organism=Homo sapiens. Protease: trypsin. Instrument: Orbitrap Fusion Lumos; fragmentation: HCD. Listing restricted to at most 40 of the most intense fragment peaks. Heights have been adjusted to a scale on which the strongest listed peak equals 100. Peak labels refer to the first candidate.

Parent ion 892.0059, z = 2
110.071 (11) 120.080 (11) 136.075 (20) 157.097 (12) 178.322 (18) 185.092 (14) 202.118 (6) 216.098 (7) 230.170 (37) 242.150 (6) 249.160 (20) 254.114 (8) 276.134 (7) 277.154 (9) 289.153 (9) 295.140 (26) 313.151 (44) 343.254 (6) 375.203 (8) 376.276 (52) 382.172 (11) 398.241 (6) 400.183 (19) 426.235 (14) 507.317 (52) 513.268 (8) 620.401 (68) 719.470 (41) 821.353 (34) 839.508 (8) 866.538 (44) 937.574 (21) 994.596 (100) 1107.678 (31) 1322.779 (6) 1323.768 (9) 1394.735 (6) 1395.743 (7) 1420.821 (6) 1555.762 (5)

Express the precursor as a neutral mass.
1781.997 Da. Working: subtract the proton mass 1.00728 from the m/z, then multiply by 2.

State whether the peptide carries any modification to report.
Yes, it bears a TMT 6/10/11-plex tag on K14.

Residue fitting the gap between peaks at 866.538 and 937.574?
Observed difference: 71.036. Matching residue: alanine (A). Residue mass: 71.037.

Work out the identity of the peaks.
y7 (994.596), y3 (620.401), y2 (507.317), y1 (376.276), y5 (866.538), PSQ internal (313.151), y4 (719.470), intact tag (230.170), y8 (1107.678), PSQ-H2O internal (295.140), y6 (937.574), a2 (249.160), imm Y (136.075), SPSQ internal (400.183), SP internal (185.092), PSQI internal (426.235), SP-CO internal (157.097), imm F (120.080), b2 (277.154), GAFV internal (375.203), GAF internal (276.134), SQ internal (216.098), QI internal (242.150), y10 (1322.779)

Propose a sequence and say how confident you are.
LYSPSQIGAFVLMK[+229.1629], probability 0.99

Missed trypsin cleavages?
No missed cleavages.

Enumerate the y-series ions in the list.
y1, y2, y3, y4, y5, y6, y7, y8 and y10.